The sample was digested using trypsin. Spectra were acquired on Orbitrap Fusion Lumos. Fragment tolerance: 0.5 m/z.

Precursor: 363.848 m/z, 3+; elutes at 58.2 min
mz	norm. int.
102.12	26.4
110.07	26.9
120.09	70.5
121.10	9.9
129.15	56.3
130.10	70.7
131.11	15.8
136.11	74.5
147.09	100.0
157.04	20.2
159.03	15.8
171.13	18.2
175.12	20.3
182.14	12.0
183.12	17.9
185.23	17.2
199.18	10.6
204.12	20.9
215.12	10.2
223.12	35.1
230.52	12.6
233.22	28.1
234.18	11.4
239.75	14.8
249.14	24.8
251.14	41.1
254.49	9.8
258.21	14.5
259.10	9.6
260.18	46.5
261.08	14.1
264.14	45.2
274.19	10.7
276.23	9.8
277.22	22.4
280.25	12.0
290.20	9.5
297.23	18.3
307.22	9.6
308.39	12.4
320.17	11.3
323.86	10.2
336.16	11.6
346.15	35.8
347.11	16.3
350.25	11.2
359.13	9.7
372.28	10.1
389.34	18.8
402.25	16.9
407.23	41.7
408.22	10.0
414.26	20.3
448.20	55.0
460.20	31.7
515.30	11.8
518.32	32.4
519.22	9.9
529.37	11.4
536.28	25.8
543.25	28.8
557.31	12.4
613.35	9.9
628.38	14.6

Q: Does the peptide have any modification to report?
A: No reportable modification.

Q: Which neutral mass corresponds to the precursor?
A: 1088.522 Da, obtained as 3 × (m/z − 1.00728).

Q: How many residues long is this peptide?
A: A total of 9 residues.

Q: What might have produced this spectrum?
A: ASYTMEFLK
Probability correct: 95%

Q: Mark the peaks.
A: 147.09 [y1+], 136.11 [imm(Y)], 120.09 [imm(F)], 129.15 [y1-H2O+], 260.18 [y2+], 407.23 [y3+], 536.28 [y4+], 159.03 [b2+], 408.22 [y3+ isotope]

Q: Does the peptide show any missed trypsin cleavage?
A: None were missed.

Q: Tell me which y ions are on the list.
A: y1, y2, y3 and y4.